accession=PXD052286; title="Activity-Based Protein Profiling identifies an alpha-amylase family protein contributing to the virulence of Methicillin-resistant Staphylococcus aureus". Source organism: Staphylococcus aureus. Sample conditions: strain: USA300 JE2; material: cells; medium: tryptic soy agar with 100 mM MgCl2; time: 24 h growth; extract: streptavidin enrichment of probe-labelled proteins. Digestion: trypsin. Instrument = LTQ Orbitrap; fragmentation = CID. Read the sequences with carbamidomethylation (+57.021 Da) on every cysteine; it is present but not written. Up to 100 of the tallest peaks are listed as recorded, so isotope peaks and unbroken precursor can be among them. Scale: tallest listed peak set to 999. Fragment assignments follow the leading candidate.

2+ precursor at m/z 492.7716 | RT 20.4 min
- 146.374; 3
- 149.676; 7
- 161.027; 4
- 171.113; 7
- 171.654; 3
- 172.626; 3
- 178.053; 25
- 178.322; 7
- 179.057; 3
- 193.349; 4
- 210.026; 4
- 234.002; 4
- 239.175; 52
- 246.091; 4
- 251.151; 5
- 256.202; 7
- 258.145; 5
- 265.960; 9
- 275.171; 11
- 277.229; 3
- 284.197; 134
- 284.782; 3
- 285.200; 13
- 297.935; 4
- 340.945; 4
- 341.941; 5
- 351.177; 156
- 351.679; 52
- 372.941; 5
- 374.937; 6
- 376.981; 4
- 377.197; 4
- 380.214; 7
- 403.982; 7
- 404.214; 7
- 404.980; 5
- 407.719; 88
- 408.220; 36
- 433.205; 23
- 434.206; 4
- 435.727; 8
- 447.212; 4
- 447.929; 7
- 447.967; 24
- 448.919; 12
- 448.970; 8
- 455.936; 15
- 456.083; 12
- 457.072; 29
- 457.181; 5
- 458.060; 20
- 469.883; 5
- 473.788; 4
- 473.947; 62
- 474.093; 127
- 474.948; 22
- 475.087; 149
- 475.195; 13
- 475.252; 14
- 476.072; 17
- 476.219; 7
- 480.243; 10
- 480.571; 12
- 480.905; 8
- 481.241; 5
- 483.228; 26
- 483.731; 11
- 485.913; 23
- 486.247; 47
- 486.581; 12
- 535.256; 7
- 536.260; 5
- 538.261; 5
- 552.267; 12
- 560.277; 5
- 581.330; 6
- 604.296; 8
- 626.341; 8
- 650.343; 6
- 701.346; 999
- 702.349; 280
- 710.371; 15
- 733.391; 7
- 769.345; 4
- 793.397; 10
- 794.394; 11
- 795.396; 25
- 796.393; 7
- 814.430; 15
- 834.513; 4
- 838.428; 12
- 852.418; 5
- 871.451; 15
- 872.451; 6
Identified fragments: [(171.11, "b2"), (256.20, "a3"), (258.15, "y2-NH3"), (275.17, "y2"), (284.20, "b3"), (285.20, "b3 13C"), (351.18, "y6²⁺"), (351.68, "y6²⁺ 13C"), (404.21, "y3"), (407.72, "y7²⁺"), (408.22, "y7²⁺ 13C"), (475.25, "y4"), (581.33, "b6"), (604.30, "y5"), (701.35, "y6"), (702.35, "y6 13C"), (710.37, "b7"), (814.43, "y7"), (838.43, "b8"), (871.45, "y8"), (872.45, "y8 13C")]
Top hit: LGIPEAEQK 99%
Modified residues: none; Theoretical neutral mass: 983.5288 Da; Error: -0.1 ppm; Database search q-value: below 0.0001; Species: Staphylococcus aureus; Neutral mass: 983.529 Da; Order taken from the database: none